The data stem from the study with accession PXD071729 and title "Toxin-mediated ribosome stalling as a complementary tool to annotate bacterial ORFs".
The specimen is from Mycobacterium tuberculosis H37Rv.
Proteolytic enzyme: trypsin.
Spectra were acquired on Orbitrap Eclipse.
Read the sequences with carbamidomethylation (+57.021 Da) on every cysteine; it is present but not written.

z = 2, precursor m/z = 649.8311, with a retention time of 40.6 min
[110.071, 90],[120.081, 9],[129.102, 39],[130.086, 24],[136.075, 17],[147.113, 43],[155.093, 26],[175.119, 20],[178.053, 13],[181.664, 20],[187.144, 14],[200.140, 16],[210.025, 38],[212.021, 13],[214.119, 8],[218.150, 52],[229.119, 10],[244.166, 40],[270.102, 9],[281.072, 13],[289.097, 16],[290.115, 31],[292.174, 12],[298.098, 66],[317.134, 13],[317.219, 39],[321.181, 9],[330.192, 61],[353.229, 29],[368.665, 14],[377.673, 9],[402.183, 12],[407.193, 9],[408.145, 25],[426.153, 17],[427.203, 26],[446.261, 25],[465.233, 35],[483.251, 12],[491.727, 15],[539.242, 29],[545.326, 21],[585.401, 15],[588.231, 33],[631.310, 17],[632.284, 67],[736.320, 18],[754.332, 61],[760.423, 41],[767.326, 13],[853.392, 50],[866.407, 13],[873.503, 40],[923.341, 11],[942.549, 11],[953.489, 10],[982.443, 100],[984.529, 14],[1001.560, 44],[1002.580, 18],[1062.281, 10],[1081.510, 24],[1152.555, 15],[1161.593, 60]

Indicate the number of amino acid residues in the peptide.
Length: 11 residues.

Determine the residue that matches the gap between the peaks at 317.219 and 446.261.
Peak-to-peak difference 129.042; matches glutamate (E), residue mass 129.043.

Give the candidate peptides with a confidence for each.
1) HCQLSQVEVAK (prob. 99%)

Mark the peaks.
110.071 -> immonium H; 129.102 -> y1-18; 130.086 -> y1-17; 147.113 -> y1; 200.140 -> y2-18; 218.150 -> y2; 229.119 -> internal-VE; 270.102 -> a2; 289.097 -> internal-CQ; 298.098 -> b2; 317.219 -> y3; 368.665 -> b6-18^2; 377.673 -> b6^2; 402.183 -> internal-CQL; 408.145 -> b3-18; 426.153 -> b3; 427.203 -> b7^2; 446.261 -> y4; 491.727 -> b8^2; 539.242 -> b4; 545.326 -> y5; 736.320 -> b6-18; 754.332 -> b6; 760.423 -> y7; 853.392 -> b7; 873.503 -> y8; 982.443 -> b8; 984.529 -> y9-17; 1001.560 -> y9; 1081.510 -> b9; 1152.555 -> b10; 1161.593 -> y10

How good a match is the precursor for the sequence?
Calculation gives m/z 649.8297, hence an error of +2.1 ppm.